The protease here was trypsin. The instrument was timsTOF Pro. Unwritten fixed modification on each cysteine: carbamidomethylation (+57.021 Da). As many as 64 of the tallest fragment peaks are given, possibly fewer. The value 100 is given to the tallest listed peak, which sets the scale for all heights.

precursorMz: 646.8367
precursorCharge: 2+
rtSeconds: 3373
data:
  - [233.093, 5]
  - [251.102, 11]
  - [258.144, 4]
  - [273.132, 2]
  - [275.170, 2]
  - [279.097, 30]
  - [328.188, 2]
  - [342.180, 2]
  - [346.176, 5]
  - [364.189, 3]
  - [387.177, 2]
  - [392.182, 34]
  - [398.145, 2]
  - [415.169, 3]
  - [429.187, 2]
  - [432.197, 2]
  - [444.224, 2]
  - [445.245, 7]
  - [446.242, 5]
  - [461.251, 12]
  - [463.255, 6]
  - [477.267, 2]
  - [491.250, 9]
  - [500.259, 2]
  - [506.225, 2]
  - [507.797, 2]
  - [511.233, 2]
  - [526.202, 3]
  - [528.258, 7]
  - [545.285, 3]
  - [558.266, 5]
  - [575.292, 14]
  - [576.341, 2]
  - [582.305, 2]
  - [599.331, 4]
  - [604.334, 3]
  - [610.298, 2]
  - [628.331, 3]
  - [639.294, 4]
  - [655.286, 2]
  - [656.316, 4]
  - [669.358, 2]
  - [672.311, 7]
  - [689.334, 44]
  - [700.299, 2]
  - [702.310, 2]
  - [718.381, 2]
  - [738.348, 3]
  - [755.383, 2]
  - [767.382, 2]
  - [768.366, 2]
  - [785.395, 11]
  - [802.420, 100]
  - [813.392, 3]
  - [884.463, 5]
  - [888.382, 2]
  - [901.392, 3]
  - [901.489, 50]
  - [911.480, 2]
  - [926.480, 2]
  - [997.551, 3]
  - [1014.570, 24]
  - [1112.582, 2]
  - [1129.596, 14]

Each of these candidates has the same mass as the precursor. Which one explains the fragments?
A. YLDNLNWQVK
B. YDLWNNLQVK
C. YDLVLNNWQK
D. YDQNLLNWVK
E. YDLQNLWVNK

C, which is YDLVLNNWQK.

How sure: 99%
Labelled peaks:
- y2, 275.17
- y3, 461.25
- y4, 575.29
- y5, 689.33
- y6, 802.42
- y7, 901.49
- y8, 1014.57
- y9, 1129.60
- b2, 279.10
- b3, 392.18
- b4, 491.25
- b5, 604.33
- b6, 718.38
- y2-NH3, 258.14
- y3-NH3, 444.22
- y4-NH3, 558.27
- y5-NH3, 672.31
- y6-NH3, 785.40
- y7-NH3, 884.46
- y8-NH3, 997.55
- y9-NH3, 1112.58
- a2, 251.10
- a3, 364.19
- a4, 463.26
- a5, 576.34
- internal-DLV, 328.19
- internal-LNN, 342.18
- internal-NNW, 415.17
- internal-NWQ, 429.19
- internal-LNNW, 528.26